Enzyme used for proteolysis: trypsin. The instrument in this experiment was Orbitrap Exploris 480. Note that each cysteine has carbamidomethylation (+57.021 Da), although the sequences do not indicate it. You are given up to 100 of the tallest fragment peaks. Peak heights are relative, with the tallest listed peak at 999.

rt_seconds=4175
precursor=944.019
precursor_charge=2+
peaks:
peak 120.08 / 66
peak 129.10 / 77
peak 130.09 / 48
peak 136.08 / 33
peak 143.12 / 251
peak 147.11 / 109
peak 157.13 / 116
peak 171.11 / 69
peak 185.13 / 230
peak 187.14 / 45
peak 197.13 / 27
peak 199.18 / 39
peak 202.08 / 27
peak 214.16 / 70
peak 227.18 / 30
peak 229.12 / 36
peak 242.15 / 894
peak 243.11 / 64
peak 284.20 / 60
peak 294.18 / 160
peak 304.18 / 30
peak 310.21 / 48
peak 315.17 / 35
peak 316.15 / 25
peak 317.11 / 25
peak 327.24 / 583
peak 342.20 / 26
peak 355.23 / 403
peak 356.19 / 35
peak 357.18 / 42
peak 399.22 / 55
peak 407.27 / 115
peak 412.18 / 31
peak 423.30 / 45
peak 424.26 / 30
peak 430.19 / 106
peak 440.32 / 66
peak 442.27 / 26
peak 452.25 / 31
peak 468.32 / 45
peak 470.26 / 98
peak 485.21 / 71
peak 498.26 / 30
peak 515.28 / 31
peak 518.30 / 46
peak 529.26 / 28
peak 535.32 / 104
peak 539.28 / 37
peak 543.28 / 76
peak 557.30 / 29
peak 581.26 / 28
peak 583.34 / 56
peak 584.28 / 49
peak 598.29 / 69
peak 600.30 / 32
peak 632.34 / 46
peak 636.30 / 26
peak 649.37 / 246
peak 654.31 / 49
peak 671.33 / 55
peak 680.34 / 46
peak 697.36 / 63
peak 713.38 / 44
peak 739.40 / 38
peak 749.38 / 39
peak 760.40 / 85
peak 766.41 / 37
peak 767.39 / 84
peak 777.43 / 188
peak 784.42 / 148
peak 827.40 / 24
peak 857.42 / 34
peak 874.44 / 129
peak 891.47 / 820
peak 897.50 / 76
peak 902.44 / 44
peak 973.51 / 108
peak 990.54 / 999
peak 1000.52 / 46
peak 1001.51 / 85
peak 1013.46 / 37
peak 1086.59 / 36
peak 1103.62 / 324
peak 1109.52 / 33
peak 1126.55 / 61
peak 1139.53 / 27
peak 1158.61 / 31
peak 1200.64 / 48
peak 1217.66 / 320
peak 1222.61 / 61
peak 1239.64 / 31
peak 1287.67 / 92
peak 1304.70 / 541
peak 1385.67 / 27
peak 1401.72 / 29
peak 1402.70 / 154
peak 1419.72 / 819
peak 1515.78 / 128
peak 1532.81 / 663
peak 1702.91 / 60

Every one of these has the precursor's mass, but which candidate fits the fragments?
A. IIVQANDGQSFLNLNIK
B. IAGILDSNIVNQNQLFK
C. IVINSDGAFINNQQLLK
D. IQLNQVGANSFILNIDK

B; IAGILDSNIVNQNQLFK. Matched b and y ions per candidate: 2 for A, 21 for B, 1 for C and 4 for D.

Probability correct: 0.99
Assigned peaks: immonium F (120.08), y1-H2O (129.10), y1-NH3 (130.09), internal GI-CO (143.12), y1 (147.11), a2 (157.13), internal GI (171.11), b2 (185.13), internal IL-CO (199.18), internal SN (202.08), a3 (214.16), internal IL (227.18), internal LD (229.12), b3 (242.15), internal NQ (243.11), internal GIL (284.20), y2 (294.18), internal SNI (315.17), internal LDS (316.15), internal DSN (317.11), a4 (327.24), internal ILD (342.20), b4 (355.23), internal NQL (356.19), internal GILD (399.22), y3 (407.27), internal LDSN (430.19), a5 (440.32), b5 (468.32), internal NQNQ (485.21), y4-NH3 (518.30), y4 (535.32), b6 (583.34), y5-NH3 (632.34), y5 (649.37), y6-NH3 (760.40), b8-H2O (766.41), b8-NH3 (767.39), y6 (777.43), b8 (784.42), y7-NH3 (874.44), y7 (891.47), b9 (897.50), y8-NH3 (973.51), y8 (990.54), y9-NH3 (1086.59), y9 (1103.62), y10-NH3 (1200.64), y10 (1217.66), y11-NH3 (1287.67), y11 (1304.70), y12-H2O (1401.72), y12-NH3 (1402.70), y12 (1419.72), y13-NH3 (1515.78), y13 (1532.81), y15 (1702.91)